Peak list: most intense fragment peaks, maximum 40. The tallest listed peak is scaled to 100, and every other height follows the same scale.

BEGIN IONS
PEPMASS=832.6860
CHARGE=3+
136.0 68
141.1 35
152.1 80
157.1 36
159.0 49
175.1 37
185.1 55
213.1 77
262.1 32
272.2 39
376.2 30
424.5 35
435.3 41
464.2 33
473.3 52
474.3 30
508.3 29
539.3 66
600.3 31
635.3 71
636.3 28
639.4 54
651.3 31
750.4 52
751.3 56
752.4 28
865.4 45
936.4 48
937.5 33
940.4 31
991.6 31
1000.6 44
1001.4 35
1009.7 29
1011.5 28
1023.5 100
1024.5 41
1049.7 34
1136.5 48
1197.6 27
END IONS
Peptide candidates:
* GEPDPERSS(ph)PPMLSADDAEYPR (likely)
* GEPDPERS(ph)SPPMLSADDAEYPR (unlikely)
Same sequence; the site is what is uncertain.
Protein match: SRC kinase signaling inhibitor 1 (Srcin1, Q9QWI6)
Position in protein: 39-60
Protein's organism: Mus musculus
Neutral mass: 2495.036 Da
Annotated peaks for the leading candidate: 1023.5: y_9, 635.3: y_5, 136.0: immonium Y, 750.4: y_6, 159.0: a_2, 1136.5: y_10, 936.4: y_8, 865.4: y_7, 1000.6: y_18-H3PO4++ or y_17++, 435.3: y_3, 1024.5: y_9 M+1, 272.2: y_2, 175.1: y_1, 157.1: y_1-H2O, 1049.7: y_18++, 937.5: y_8 M+1, 636.3: y_5 M+1

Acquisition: Source organism: Mus musculus. The spectra were recorded on Orbitrap Fusion Lumos. The fragment scans are low resolution (about ±0.5 m/z).